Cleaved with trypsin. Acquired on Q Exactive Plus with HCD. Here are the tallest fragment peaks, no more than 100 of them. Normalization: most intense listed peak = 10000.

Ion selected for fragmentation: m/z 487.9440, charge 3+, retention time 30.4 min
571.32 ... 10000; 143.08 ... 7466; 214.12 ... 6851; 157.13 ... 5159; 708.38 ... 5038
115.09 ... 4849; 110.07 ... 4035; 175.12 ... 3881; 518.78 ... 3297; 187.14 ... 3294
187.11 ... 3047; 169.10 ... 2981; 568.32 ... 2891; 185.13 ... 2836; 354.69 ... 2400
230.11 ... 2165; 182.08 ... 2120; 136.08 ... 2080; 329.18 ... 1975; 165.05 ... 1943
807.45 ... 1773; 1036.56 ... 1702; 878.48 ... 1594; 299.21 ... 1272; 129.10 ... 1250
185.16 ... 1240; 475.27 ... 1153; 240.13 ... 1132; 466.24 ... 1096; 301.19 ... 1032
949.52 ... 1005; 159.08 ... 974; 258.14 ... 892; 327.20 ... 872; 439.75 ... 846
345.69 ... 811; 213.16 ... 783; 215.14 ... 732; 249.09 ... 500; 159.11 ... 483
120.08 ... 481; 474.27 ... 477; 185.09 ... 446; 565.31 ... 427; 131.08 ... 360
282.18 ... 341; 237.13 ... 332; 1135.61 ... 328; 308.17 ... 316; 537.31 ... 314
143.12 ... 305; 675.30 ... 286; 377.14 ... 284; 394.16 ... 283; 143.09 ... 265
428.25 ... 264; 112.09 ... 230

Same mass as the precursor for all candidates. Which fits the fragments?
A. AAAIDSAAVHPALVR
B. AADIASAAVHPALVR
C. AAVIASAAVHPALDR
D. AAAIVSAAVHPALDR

It's D: AAAIVSAAVHPALDR. Matched ions (b and y): 6 for A, 2 for B, 13 for C and 17 for D.

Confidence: very high
Assigned peaks: 110.07 = Imm-H; 112.09 = Imm-R-NH3; 115.09 = a2; 131.08 = internal SA-CO; 143.08 = b2; 157.13 = internal AI-CO; 159.08 = internal SA; 159.11 = internal VS-CO; 169.10 = internal PA; 175.12 = y1; 185.13 = internal AI; 185.16 = internal IV-CO; 187.11 = internal VS; 213.16 = internal IV; 214.12 = b3; 230.11 = internal SAA; 237.13 = internal VH; 240.13 = internal VSA-H2O; 258.14 = internal VSA; 282.18 = internal PAL; 299.21 = a4; 308.17 = internal AVH; 327.20 = b4; 329.18 = internal VSAA; 345.69 = y6-H2O++; 354.69 = y6++; 439.75 = y8++; 474.27 = y4; 475.27 = y9++; 518.78 = y10++; 568.32 = y11++; 571.32 = y5; 708.38 = y6; 807.45 = y7; 878.48 = y8; 949.52 = y9; 1036.56 = y10; 1135.61 = y11